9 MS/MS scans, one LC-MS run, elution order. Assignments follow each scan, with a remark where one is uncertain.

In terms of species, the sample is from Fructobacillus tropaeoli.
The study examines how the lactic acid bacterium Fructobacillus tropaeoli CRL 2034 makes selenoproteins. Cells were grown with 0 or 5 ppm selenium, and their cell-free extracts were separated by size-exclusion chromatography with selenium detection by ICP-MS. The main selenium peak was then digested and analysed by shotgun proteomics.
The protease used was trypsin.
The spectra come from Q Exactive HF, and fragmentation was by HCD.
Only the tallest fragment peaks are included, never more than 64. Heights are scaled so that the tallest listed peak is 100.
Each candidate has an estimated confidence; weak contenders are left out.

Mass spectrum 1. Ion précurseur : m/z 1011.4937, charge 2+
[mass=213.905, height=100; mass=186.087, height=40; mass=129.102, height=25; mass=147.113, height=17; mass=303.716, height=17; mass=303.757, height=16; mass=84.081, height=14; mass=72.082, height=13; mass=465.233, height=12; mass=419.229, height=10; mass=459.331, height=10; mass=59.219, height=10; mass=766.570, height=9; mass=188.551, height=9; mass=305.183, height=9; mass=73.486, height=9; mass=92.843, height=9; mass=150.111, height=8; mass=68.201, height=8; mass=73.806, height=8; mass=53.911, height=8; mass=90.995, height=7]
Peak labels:
147.113,y1 +K
305.183,y3 +SA
419.229,y5 +GG
186.087,b2 +NA
129.102,y1-H2O
72.082,immonium V
84.081,immonium K-NH3
Best hit: NADKNELFLVEGDSAGGSAK
Match probability: 0.60

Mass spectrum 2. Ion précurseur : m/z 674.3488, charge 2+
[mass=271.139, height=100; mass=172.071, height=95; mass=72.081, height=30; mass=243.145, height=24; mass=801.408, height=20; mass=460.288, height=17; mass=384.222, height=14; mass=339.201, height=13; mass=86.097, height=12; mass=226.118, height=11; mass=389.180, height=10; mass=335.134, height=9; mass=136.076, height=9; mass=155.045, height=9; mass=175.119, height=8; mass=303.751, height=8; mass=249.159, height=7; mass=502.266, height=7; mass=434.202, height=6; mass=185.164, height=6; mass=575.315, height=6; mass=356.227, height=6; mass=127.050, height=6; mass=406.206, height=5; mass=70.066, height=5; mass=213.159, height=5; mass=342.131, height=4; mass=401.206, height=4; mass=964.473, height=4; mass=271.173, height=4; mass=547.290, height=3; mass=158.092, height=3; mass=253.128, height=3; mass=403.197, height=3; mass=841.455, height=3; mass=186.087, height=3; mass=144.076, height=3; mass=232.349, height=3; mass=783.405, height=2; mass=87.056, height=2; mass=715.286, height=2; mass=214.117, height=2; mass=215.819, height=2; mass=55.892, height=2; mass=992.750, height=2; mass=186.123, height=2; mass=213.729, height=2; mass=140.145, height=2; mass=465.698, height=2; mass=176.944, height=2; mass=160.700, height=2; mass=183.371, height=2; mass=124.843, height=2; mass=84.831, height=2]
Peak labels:
175.119,y1 +R
460.288,y4 +LTA
575.315,y5 +D
801.408,y7 +PE
401.206,y7^2
964.473,y8 +Y
172.071,b2 +GN
271.139,b3 +V
384.222,b4 +I
547.290,b5 +Y
158.092,y1-NH3
783.405,y7-H2O
155.045,b2-NH3
253.128,b3-H2O
144.076,a2
243.145,a3
356.227,a4
185.164,int. VI-CO
186.123,int. NV-CO
213.159,int. VI
214.117,int. NV
342.131,int. PED
70.066,immonium P
72.081,immonium V
86.097,immonium L/I
87.056,immonium N
136.076,immonium Y
Best hit: GNVIYPEDLTAR
Match probability: 0.99

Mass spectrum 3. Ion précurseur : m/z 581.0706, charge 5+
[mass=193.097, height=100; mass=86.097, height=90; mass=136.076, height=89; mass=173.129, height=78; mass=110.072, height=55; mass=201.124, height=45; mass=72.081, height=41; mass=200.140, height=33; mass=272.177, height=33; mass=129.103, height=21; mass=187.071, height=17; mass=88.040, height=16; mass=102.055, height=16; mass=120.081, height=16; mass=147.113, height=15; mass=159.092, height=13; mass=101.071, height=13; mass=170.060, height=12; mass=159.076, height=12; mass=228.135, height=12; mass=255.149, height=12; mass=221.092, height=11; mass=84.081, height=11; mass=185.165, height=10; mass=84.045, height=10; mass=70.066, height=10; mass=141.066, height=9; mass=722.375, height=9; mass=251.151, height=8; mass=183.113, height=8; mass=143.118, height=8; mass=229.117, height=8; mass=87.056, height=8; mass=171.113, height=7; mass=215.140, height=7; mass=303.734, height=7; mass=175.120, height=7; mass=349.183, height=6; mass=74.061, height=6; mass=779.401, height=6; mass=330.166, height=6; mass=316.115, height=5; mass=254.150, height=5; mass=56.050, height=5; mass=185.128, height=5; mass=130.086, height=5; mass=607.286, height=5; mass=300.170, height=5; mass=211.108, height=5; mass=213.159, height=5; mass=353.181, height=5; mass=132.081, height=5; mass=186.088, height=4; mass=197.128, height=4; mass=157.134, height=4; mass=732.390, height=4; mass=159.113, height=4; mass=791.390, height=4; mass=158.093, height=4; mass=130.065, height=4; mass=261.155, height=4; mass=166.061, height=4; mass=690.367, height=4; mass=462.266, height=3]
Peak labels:
175.120,y1 +R
349.183,y3 +SS
462.266,y4 +L
722.375,y6 +PY
779.401,y7 +G
221.092,b2 +GY
158.093,y1-NH3
353.181,y6-NH3^2
193.097,a2
141.066,int. TG-H2O
143.118,int. GL-CO
159.076,int. TG
171.113,int. GL
173.129,int. LS-CO
183.113,int. LS-H2O
186.088,int. GAG
187.071,int. GE
201.124,int. LS
229.117,int. LD
251.151,int. IH
316.115,int. GEE
70.066,immonium P
74.061,immonium T
84.045,immonium E-H2O
86.097,immonium L/I
88.040,immonium D
101.071,immonium Q
102.055,immonium E
110.072,immonium H
120.081,immonium F
136.076,immonium Y
Best hit: GYGEEFQHSTGHGAGLDIHEGPYLSSR
Match probability: 0.60

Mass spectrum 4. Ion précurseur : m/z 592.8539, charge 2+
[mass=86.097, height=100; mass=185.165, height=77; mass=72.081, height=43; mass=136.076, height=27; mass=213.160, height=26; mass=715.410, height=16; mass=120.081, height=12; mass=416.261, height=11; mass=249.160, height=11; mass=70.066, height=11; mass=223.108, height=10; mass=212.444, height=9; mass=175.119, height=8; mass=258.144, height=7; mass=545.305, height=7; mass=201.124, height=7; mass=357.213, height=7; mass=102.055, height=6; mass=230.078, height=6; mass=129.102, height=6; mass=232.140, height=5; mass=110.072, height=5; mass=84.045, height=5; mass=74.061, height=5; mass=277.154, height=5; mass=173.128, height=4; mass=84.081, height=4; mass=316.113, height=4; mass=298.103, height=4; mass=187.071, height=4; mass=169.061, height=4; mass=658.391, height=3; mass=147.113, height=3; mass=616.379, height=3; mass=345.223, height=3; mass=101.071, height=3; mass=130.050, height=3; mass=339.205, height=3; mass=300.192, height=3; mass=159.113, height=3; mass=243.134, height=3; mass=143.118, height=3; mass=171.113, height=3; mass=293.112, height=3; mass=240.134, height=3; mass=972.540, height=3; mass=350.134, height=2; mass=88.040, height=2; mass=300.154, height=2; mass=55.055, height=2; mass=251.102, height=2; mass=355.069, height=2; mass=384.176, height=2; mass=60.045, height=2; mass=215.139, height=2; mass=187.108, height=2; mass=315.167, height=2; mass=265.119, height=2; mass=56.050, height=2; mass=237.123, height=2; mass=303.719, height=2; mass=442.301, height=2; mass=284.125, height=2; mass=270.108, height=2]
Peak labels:
175.119,y1 +R
232.140,y2 +G
345.223,y3 +I
416.261,y4 +A
545.305,y5 +E
658.391,y6 +L
715.410,y7 +G
972.540,y10 +SGL
213.160,b2 +VI
300.192,b3 +S
357.213,b4 +G
339.205,b4-H2O
185.165,a2
143.118,int. GL-CO
171.113,int. GL
173.128,int. IS-CO
201.124,int. IS
215.139,int. LE-CO
240.134,int. ISG-H2O
243.134,int. LE
258.144,int. ISG
300.154,int. GLE
315.167,int. SGLG
60.045,immonium S
72.081,immonium V
84.045,immonium E-H2O
86.097,immonium L/I
102.055,immonium E
Best hit: VISGLGLEAIGR
Match probability: 0.99

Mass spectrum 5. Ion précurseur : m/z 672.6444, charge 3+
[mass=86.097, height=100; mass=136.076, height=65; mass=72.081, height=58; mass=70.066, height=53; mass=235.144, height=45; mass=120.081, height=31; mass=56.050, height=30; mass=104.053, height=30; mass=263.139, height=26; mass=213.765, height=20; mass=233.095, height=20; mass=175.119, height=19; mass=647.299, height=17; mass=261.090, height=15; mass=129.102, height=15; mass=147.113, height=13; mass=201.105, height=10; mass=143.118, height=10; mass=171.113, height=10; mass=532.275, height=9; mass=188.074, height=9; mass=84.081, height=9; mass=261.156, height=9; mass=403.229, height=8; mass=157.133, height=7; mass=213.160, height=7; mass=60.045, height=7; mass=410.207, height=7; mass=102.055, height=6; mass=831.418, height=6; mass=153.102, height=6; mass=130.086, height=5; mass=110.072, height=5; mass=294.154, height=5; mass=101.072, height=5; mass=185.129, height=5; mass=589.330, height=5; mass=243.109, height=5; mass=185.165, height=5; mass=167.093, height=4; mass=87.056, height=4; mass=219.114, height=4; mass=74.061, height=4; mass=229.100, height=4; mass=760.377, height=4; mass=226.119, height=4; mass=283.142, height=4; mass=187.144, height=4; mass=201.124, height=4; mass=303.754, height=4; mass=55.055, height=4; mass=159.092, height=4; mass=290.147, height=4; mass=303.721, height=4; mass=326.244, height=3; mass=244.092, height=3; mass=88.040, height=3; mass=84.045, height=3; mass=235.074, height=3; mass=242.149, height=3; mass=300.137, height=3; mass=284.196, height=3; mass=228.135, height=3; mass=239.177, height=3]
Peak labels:
175.119,y1 +R
290.147,y2 +D
403.229,y3 +L
532.275,y4 +E
647.299,y5 +D
760.377,y6 +L
831.418,y7 +A
263.139,b2 +VY
410.207,b3 +F
235.144,a2
157.133,int. AL-CO
185.129,int. AL
219.114,int. FA
243.109,int. AGN
60.045,immonium S
70.066,immonium P
72.081,immonium V
84.045,immonium E-H2O
86.097,immonium L/I
87.056,immonium N
88.040,immonium D
102.055,immonium E
104.053,immonium M
120.081,immonium F
136.076,immonium Y
Best hit: VYFAGNAMSPM(+15.99)ALDELDR
Match probability: 0.60
Not ruled out: VYFAGNAM(+15.99)SPMALDELDR [0.40]
Too few site-determining ions to place the modification firmly.

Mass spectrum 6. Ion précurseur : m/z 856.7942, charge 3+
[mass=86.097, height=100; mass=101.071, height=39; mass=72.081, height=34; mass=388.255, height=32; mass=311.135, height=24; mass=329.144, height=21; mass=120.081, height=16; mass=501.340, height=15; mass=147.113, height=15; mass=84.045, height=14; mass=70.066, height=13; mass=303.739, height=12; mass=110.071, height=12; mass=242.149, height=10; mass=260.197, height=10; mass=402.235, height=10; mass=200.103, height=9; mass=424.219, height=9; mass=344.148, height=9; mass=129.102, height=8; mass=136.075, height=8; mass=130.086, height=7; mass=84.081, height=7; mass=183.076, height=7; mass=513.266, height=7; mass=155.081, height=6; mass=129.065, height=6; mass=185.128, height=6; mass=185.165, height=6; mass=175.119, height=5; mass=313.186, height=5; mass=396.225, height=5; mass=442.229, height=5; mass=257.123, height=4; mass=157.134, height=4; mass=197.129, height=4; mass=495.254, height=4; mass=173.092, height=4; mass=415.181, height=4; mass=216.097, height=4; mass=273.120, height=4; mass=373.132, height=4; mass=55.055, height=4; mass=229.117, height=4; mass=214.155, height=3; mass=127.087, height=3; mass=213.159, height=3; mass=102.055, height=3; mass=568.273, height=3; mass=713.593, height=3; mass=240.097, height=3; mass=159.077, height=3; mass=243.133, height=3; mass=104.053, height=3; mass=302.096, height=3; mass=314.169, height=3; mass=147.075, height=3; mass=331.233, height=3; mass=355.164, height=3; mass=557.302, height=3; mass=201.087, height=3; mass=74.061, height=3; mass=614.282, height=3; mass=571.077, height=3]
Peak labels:
147.113,y1 +K
74.061,y1^2
260.197,y2 +L
331.233,y3 +A
388.255,y4 +G
501.340,y5 +I
201.087,b2 +EA
329.144,b3 +Q
442.229,b4 +I
513.266,b5 +A
129.102,y1-H2O
130.086,y1-NH3
183.076,b2-H2O
311.135,b3-H2O
424.219,b4-H2O
495.254,b5-H2O
102.055,a1
173.092,a2
129.065,int. GA
157.134,int. IA-CO
159.077,int. AS
185.128,int. IA
185.165,int. VL-CO
200.103,int. AQ
213.159,int. VL
214.155,int. QI-CO
216.097,int. TN
229.117,int. LD
242.149,int. QI
257.123,int. QQ
302.096,int. DDA
313.186,int. AQI
373.132,int. DDAA
415.181,int. LDDA
72.081,immonium V
84.045,immonium E-H2O
84.081,immonium K-NH3
86.097,immonium L/I
101.071,immonium Q
Best hit: EAQIASDAVLDDAALQQTNIIGALK
Match probability: 0.90

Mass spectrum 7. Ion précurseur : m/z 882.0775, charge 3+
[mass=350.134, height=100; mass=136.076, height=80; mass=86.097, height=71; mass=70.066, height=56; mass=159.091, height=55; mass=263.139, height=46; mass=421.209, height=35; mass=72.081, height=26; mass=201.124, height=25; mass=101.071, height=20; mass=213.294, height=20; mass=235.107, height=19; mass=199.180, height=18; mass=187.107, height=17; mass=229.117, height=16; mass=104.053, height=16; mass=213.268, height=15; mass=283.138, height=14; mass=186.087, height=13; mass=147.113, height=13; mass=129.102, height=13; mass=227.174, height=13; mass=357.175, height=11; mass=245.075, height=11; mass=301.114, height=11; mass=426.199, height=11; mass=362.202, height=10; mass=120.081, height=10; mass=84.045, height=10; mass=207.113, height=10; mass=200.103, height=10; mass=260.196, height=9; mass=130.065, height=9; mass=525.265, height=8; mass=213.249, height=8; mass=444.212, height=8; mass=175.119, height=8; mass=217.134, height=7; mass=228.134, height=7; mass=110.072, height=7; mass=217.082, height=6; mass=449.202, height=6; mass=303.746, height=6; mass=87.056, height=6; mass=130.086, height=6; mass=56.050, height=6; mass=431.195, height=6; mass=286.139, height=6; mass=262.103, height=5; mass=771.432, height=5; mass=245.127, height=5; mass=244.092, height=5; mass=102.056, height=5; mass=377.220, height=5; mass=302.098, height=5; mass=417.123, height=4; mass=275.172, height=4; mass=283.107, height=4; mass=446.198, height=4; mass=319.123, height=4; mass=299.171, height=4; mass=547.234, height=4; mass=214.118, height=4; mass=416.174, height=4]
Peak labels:
147.113,y1 +K
275.172,y3 +GA
362.202,y4 +S
525.265,y5 +Y
263.139,y5^2
229.117,b2 +EV
129.102,y1-H2O
130.086,y1-NH3
102.056,a1
201.124,a2
186.087,int. AN
200.103,int. AQ
217.082,int. TD
228.134,int. QV
283.138,int. PAN
299.171,int. VAQ
416.174,int. AQTD
70.066,immonium P
72.081,immonium V
84.045,immonium E-H2O
86.097,immonium L/I
87.056,immonium N
101.071,immonium Q
104.053,immonium M
136.076,immonium Y
159.091,immonium W
Best hit: EVAQTDMPANYMWALGNQVYSGAK
Match probability: 0.60

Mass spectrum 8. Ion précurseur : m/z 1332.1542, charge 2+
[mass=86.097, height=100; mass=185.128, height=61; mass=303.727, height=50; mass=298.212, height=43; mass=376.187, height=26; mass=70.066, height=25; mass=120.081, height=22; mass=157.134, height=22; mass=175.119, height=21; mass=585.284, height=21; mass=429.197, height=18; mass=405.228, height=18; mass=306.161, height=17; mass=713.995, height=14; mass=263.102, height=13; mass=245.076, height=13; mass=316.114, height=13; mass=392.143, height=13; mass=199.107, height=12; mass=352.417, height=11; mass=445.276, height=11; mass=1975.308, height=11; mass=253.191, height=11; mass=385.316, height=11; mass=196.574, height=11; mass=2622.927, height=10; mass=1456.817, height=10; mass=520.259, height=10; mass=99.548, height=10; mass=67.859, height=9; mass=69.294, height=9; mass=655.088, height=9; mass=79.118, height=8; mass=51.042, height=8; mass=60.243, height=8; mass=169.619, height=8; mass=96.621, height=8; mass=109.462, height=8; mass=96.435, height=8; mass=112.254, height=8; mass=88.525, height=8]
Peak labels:
175.119,y1 +R
306.161,y2 +M
405.228,y3 +V
520.259,y4 +D
185.128,b2 +AL
298.212,b3 +L
445.276,b4 +F
157.134,a2
199.107,int. PT
245.076,int. DE
263.102,int. FD
376.187,int. LFD
392.143,int. FDE
585.284,int. PTSALD
70.066,immonium P
86.097,immonium L/I
120.081,immonium F
Best hit: ALLFDEPTSALDPEM(+15.99)IGDVLDVMR
Match probability: 0.90

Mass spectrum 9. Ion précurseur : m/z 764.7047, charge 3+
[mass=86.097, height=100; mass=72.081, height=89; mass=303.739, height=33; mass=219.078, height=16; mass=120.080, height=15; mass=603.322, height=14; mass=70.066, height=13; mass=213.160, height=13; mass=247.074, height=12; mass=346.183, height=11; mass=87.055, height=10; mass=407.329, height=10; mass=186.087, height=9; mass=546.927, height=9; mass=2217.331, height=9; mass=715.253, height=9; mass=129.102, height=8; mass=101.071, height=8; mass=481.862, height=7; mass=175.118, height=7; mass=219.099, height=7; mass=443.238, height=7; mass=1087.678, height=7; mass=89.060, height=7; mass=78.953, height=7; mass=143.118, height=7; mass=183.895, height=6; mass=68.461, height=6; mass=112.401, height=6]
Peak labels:
175.118,y1 +R
346.183,y3 +GN
603.322,y6 +GSL
247.074,b2 +DM
219.078,a2
186.087,int. NA
213.160,int. VI
72.081,immonium V
86.097,immonium L/I
87.055,immonium N
Best hit: DMAGLAM(+15.99)EVINAVADATGSLGNR
Match probability: 0.60